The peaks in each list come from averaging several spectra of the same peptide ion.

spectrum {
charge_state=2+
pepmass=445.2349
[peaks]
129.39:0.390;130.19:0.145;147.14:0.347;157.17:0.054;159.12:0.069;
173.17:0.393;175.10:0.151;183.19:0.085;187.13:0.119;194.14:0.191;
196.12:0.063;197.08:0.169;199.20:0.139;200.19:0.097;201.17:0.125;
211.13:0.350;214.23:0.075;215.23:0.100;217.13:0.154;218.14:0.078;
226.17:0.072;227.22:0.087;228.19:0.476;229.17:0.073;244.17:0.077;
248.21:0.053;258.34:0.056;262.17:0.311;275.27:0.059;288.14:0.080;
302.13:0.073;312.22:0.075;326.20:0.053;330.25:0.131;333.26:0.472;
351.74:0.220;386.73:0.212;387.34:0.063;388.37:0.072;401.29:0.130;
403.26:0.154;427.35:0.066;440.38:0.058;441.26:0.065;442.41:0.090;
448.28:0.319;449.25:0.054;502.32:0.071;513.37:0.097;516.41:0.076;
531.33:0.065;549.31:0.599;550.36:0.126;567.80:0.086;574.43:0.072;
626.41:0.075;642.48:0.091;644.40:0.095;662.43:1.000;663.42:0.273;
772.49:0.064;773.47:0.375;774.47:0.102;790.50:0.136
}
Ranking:
  VQITDADK, 0.99
Elemental formula: C37H64N10O15 | Intensity explained: 52%
What each peak is:
| m/z | ion |
|---|---|
| 147.14 | y1 |
| 211.13 | b2-NH3 |
| 228.19 | b2 |
| 244.17 | y2-H2O |
| 262.17 | y2 |
| 275.27 | y5++ |
| 333.26 | y3 |
| 442.41 | b4 |
| 448.28 | y4 |
| 449.25 | y4 M+1 |
| 531.33 | y5-H2O |
| 549.31 | y5 |
| 550.36 | y5 M+1 |
| 644.40 | y6-H2O |
| 662.43 | y6 |
| 663.42 | y6 M+1 |
| 772.49 | y7-H2O |
| 773.47 | y7-NH3 |
| 774.47 | y7-NH3 M+1 |
| 790.50 | y7 |

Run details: Sample: Zea mays. Fragmented by HCD. Expect fragment mass errors of up to 0.5 m/z.